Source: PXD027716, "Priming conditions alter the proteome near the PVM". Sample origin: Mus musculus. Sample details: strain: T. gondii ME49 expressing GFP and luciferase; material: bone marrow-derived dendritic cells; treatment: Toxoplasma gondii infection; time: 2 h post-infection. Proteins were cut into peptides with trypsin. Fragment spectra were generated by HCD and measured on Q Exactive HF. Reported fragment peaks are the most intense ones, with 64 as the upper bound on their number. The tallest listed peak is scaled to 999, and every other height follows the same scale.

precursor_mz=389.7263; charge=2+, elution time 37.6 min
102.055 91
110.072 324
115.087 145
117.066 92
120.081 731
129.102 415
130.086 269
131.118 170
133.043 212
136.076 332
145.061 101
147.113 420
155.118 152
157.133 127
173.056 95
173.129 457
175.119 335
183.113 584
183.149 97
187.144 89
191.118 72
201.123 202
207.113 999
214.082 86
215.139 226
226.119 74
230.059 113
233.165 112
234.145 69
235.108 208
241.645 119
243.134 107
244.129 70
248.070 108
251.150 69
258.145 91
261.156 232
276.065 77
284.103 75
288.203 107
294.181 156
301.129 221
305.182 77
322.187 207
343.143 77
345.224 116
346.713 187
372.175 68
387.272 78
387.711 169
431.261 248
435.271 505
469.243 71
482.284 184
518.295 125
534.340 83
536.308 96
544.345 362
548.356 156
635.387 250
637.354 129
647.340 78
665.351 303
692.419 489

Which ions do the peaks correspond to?
147.113	y1
261.156	y2
431.261	y4
544.345	y5
235.108	b2
518.295	b5
129.102	y1-18
130.086	y1-17
244.129	y2-17
207.113	a2
120.081	imm. F

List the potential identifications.
1) SFLGINK (confidence 0.90)